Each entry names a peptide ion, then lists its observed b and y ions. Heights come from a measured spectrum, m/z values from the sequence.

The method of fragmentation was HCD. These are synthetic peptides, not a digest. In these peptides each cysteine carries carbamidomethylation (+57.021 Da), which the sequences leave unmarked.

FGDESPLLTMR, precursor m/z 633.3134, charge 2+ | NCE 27
175.119  6.2 [y1+]
205.097  13.9 [b2+]
306.159  5.7 [y2+]
320.124  26.6 [b3+]
365.718  6.4 [y6++]
407.207  17.8 [y3+]
449.167  9.0 [b4+]
520.291  11.3 [y4+]
536.199  12.1 [b5+]
730.428  100.0 [y6+]
817.460  47.7 [y7+]
859.420  1.8 [b8+]
946.503  15.7 [y8+]
1061.530  16.4 [y9+]
1118.551  21.4 [y10+]

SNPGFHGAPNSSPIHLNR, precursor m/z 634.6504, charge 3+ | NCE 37
175.119  13.5 [y1+]
202.082  24.5 [b2+]
270.156  24.6 [y4++]
289.162  11.1 [y2+]
299.135  2.3 [b3+]
326.698  2.1 [y5++]
356.156  2.8 [b4+]
375.224  19.4 [y6++]
402.246  26.0 [y3+]
433.201  4.8 [b9++]
539.305  64.2 [y4+]
567.804  13.5 [y10++]
603.323  1.7 [y11++]
631.834  1.8 [y12++]
640.284  2.4 [b6+]
652.389  17.5 [y5+]
697.305  4.4 [b7+]
700.363  10.2 [y13++]
749.442  100.0 [y6+]
768.342  14.1 [b8+]
807.395  1.6 [b16++]
836.474  15.7 [y7+]
850.934  7.4 [y16++]
865.395  2.2 [b9+]
923.506  15.4 [y8+]
979.438  4.4 [b10+]
1037.549  7.2 [y9+]
1134.601  31.6 [y10+]
1205.639  2.3 [y11+]
1262.660  13.8 [y12+]

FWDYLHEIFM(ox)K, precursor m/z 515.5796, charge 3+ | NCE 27
147.113  3.9 [y1+]
294.148  3.8 [y2+]
334.155  15.9 [b2+]
410.705  9.4 [y6++]
431.698  1.4 [b6++]
441.217  4.7 [y3+]
449.182  3.4 [b3+]
467.247  6.9 [y7++]
496.219  1.5 [b7++]
548.778  12.5 [y8++]
552.761  0.4 [b8++]
554.301  4.6 [y4+]
606.292  100.0 [y9++]
612.245  0.3 [b4+]
626.295  0.8 [b9++]
683.343  8.0 [y5+]
699.332  62.8 [y10++]
725.329  0.4 [b5+]
820.402  10.5 [y6+]
933.486  2.3 [y7+]
991.431  0.3 [b7+]
1096.550  0.7 [y8+]
1104.515  1.5 [b8+]
1211.577  0.5 [y9+]

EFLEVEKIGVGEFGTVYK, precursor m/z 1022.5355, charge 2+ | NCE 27
147.113  17.6 [y1+]
277.118  17.3 [b2+]
310.176  39.1 [y2+]
390.202  16.8 [b3+]
519.245  38.4 [b4+]
618.313  24.8 [b5+]
649.361  9.0 [y12++]
714.382  16.9 [y6+]
747.356  22.6 [b6+]
763.417  14.2 [y14++]
875.451  10.1 [b7+]
884.480  19.4 [y16++]
900.446  42.7 [y8+]
958.014  20.4 [y17++]
988.535  35.6 [b8+]
1045.556  17.3 [b9+]
1056.536  100.0 [y10+]
1144.625  12.7 [b10+]
1169.620  47.3 [y11+]
1297.715  28.9 [y12+]
1426.758  26.1 [y13+]
1477.757  8.6 [b13+]
1654.869  11.8 [y15+]

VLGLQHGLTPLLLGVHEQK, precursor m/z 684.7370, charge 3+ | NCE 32
147.113  10.7 [y1+]
213.160  23.6 [b2+]
270.181  16.3 [b3+]
271.140  4.1 [y4++]
275.171  10.8 [y2+]
320.674  2.4 [y5++]
349.185  11.5 [y6++]
353.206  1.1 [b7++]
383.265  3.4 [b4+]
404.214  10.5 [y3+]
405.727  18.9 [y7++]
460.272  5.0 [b9++]
462.269  8.6 [y8++]
508.798  19.7 [b10++]
511.324  1.8 [b5+]
518.811  1.1 [y9++]
541.273  42.4 [y4+]
565.340  11.9 [b11++]
567.338  19.4 [y10++]
617.861  1.3 [y11++]
621.882  5.1 [b12++]
640.341  12.1 [y5+]
648.383  10.3 [b6+]
697.363  100.0 [y6+]
702.914  2.2 [y13++]
705.404  7.8 [b7+]
771.444  14.1 [y14++]
810.447  73.3 [y7+]
818.488  20.5 [b8+]
835.473  2.7 [y15++]
889.520  5.1 [b17++]
919.536  37.5 [b9+]
920.526  39.4 [y17++]
923.531  39.5 [y8+]
953.549  1.8 [b18++]
977.068  7.2 [y18++]
1016.589  1.3 [b10+]
1036.615  9.8 [y9+]
1129.673  33.6 [b11+]
1133.668  21.1 [y10+]
1234.715  5.7 [y11+]
1242.757  13.7 [b12+]
1355.841  1.4 [b13+]
1404.821  4.4 [y13+]
1412.862  2.1 [b14+]
1511.931  2.2 [b15+]
1541.880  1.3 [y14+]